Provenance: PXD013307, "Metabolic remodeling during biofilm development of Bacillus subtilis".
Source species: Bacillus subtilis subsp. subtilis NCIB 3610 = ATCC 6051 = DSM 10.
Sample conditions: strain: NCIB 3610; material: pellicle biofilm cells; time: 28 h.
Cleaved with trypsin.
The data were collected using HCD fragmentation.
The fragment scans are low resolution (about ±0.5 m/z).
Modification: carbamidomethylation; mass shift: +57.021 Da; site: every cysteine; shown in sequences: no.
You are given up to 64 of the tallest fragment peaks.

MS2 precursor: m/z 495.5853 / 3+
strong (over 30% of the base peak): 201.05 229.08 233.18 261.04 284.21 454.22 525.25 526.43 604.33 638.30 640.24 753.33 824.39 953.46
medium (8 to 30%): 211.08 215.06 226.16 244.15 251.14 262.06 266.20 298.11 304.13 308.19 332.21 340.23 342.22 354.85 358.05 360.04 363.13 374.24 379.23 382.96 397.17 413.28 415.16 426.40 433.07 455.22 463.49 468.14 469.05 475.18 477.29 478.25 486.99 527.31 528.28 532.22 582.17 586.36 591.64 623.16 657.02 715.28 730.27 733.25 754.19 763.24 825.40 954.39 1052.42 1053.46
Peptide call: TAMEVEADIAGIHK
Certainty: 99%
Modified residues: none; Theoretical neutral mass: 1483.7341 Da; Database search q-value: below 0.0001; Measured neutral mass: 1483.734 Da; Stretches of unproven order: T1-A2, H13-K14
Fragment ions: {"y2": 284.21, "b3": 304.13, "y3-18": 379.23, "y3": 397.17, "b8-18^2 or b4-18": 415.16, "b4": 433.07, "y4": 454.22, "y9^2": 477.29, "y5": 525.25, "b5": 532.22, "y6": 638.30, "y12^2": 657.02, "y7": 753.33, "y7 13C": 754.19, "y8": 824.39, "y8 13C": 825.40, "y9": 953.46, "y9 13C": 954.39, "y10": 1052.42, "y10 13C": 1053.46}